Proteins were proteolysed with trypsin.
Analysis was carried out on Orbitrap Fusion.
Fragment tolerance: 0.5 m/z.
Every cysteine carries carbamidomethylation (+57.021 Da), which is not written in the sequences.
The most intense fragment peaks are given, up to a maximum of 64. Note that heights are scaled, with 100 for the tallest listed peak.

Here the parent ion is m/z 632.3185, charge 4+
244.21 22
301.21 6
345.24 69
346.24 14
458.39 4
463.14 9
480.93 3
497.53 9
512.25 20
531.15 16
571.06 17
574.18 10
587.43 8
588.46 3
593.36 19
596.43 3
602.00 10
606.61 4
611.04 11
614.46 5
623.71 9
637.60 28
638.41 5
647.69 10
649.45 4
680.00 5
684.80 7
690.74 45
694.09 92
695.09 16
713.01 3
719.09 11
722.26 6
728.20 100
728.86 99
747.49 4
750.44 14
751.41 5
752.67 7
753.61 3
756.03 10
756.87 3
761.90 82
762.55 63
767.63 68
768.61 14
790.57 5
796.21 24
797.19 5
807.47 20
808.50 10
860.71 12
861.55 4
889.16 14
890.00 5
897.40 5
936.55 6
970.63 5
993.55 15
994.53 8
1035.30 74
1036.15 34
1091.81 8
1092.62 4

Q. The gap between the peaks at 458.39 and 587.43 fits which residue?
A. The gap is 129.04, which matches glutamate (E), residue mass 129.04.

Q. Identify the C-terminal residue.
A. The residue is lysine (K).

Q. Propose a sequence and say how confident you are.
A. HIHLSQEDLEALFGEGYELTPK
Match probability: 0.99

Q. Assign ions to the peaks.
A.
244.21	y2
345.24	y3
458.39	y4
463.14	b12 3+
480.93	b8 2+
497.53	y9 2+
512.25	b13 3+
531.15	b14 3+
571.06	y10 2+
574.18	b15 3+
587.43	y5
602.00	b10 2+
637.60	b11 2+
647.69	b17 3+
690.74	b18 3+
694.09	b12 2+
728.20	b19 3+
750.44	y6
751.41	y6 M+1
761.90	b20 3+
767.63	b13 2+
796.21	b14 2+
807.47	y7
808.50	y7 M+1
860.71	b15 2+
889.16	b16 2+
936.55	y8
993.55	y9
994.53	y9 M+1
1035.30	b18 2+
1091.81	b19 2+